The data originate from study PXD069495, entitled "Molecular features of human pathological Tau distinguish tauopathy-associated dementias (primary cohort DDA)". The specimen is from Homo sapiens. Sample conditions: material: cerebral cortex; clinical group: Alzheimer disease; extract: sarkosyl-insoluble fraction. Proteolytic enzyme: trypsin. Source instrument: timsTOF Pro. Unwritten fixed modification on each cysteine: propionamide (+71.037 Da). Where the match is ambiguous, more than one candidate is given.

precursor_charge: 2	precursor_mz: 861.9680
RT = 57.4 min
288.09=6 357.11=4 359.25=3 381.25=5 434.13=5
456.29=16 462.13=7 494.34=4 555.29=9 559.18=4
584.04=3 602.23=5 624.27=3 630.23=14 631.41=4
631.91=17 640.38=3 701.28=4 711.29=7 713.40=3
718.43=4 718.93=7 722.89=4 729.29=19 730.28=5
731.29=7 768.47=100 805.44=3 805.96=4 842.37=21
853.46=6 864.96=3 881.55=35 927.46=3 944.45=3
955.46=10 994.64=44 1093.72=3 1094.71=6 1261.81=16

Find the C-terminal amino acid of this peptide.
Arginine [R].

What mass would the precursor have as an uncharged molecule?
The value is 1721.921 Da, the product of (m/z − 1.00728) and 2.

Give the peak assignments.
359.25: y3, 456.29: y4, 768.47: y7, 881.55: y8, 994.64: y9, 1093.72: y10, 1261.81: y12, 631.41: y12++, 718.43: y13++, 288.09: b3, 462.13: b4, 559.18: b5, 630.23: b6, 729.29: b7, 842.37: b8, 955.46: b9, 711.29: b7-H2O, 434.13: a4, 602.23: a6, 853.46: precursor-NH3++, 381.25: PAVL internal, 494.34: PAVLI internal

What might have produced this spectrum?
DGDCPAVLIPSKPLAR [99%]